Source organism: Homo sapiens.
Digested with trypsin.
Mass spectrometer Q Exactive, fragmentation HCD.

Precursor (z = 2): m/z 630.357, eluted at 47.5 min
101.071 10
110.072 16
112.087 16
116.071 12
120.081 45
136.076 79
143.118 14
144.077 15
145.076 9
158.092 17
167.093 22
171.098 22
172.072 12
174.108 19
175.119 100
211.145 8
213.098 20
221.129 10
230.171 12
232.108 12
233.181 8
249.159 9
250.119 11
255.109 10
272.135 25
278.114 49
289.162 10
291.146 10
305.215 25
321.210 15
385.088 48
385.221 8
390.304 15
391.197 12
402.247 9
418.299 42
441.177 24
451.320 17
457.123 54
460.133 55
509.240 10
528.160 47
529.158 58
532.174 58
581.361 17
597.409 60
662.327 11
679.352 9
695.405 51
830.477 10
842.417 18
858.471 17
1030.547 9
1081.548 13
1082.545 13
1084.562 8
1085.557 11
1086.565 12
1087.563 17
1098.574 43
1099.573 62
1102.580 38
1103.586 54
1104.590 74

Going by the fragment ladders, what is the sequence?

Precursor m/z 630.357 at 2+ works out to 1258.699 Da neutral mass.

y ions, from the C-terminus, starting at water plus a proton (19.018):
y1 175.119: +156.101 = R
y2 289.162: +114.043 = N
y3 402.247: +113.085 = L/I
y5 679.352: +277.105 = a gap, perhaps N + Y
y6 842.417: +163.065 = Y
Spacing between the final y ion and MH+: 417.29 = L/I with the terminal +304.21

The b ladder begins at 1.007 (a proton) and is read from the N-terminus:
b1 418.299: +417.292 = L/I with the terminal +304.21
b2 581.361: +163.062 = Y
b3 695.405: +114.044 = N
b4 858.471: +163.066 = Y
From the end of the b ladder to the whole peptide (MH+, less water): 383.23 = a gap, left open

The peptide in the match is [TMTpro]-IYNYLNR, at 1258.699 Da by calculation. These steps cannot tell L from I.

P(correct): 99%
Peak labels:
175.119 y(1)
289.162 y(2)
402.247 y(3)
679.352 y(5)
842.417 y(6)
418.299 b(1)
581.361 b(2)
695.405 b(3)
858.471 b(4)
158.092 y(1)-NH3
272.135 y(2)-NH3
385.221 y(3)-NH3
662.327 y(5)-NH3
390.304 a(1)
830.477 a(4)
391.197 int. NYL
441.177 int. YNY
112.087 imm. R-NH3
136.076 imm. Y
305.215 cleaved tag